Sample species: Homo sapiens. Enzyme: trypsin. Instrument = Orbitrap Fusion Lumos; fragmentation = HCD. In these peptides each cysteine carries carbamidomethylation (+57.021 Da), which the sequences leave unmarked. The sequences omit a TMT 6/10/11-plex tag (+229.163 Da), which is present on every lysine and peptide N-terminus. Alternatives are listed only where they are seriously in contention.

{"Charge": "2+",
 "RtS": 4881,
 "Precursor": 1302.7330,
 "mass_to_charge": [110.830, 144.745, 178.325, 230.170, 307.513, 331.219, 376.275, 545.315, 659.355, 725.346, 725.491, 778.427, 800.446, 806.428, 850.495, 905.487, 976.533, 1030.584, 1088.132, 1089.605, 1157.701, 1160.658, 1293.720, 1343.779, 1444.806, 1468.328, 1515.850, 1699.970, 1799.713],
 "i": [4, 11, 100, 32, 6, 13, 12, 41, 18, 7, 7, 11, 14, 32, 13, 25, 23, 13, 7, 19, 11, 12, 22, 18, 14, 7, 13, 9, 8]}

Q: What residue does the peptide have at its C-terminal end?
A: Lysine, i.e. K.

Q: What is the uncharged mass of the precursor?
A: 2603.451 Da; that is (m/z − 1.00728) times 2.

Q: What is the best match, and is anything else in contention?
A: TVDNFVALATGEKGFGYK
Assignment confidence: 99%
Other contenders: none

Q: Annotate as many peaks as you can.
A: {"y1": 376.275, "y5": 800.446, "y6": 1157.701, "y8": 1343.779, "y9": 1444.806, "y10": 1515.850, "y12": 1699.970, "y12(2+)": 850.495, "y15(2+)": 1030.584, "b1": 331.219, "b3": 545.315, "b4": 659.355, "b5": 806.428, "b6": 905.487, "b7": 976.533, "b8": 1089.605, "b9": 1160.658, "a5": 778.427, "parent-18(2+)": 1293.720, "tag ion": 230.170}

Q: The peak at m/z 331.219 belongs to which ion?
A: Assignment for m/z 331.219: b1, i.e. the first residue (T), charge 1+.

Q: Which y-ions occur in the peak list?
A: y1, y5, y6, y8, y9, y10, y12 and y15.

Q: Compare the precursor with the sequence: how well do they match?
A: Calculation gives m/z 1302.7357, hence an error of -2.0 ppm.